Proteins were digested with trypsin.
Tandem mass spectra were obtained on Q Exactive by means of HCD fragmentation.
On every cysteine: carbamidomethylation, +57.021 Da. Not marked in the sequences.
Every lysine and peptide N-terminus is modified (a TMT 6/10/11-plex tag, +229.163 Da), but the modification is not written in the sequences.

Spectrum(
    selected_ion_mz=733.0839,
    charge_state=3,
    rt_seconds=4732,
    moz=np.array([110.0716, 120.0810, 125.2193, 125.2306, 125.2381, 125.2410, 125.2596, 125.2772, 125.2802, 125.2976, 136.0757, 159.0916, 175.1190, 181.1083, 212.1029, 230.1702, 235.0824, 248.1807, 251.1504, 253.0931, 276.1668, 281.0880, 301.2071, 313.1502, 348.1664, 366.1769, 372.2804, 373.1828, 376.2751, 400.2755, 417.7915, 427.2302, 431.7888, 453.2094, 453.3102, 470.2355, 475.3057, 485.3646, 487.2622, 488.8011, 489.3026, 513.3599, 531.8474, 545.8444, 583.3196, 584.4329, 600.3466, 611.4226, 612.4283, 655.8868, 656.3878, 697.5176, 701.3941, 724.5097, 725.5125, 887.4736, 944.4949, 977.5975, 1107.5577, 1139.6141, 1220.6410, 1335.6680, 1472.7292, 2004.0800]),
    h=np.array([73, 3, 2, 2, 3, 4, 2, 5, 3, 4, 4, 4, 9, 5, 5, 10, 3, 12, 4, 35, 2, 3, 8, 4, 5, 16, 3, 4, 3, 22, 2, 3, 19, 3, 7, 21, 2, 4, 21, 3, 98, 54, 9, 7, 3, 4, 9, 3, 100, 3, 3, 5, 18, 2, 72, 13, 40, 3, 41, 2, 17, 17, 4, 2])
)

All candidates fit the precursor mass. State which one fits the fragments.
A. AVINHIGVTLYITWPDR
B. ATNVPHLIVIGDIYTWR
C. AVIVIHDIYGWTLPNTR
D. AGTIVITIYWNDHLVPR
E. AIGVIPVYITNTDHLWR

Choice C, AVIVIHDIYGWTLPNTR.

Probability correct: 99%
Marked peaks: 175.1190 is y1+; 276.1668 is y2+; 487.2622 is y4+; 600.3466 is y5+; 701.3941 is y6+; 887.4736 is y7+; 944.4949 is y8+; 1107.5577 is y9+; 1220.6410 is y10+; 1335.6680 is y11+; 1472.7292 is y12+; 301.2071 is b1+; 400.2755 is b2+; 513.3599 is b3+; 612.4283 is b4+; 725.5125 is b5+; 431.7888 is b6++; 977.5975 is b7+; 489.3026 is b7++; 545.8444 is b8++; 655.8868 is b10++; 373.1828 is y3-NH3+; 470.2355 is y4-NH3+; 583.3196 is y5-NH3+; 372.2804 is a2+; 485.3646 is a3+; 584.4329 is a4+; 697.5176 is a5+; 212.1029 is int(PN); 251.1504 is int(IH); 253.0931 is int(HD); 313.1502 is int(PNT); 366.1769 is int(IHD); 110.0716 is immonium H; 136.0757 is immonium Y; 159.0916 is immonium W; 230.1702 is tag ion; 656.3878 is b10++ isotope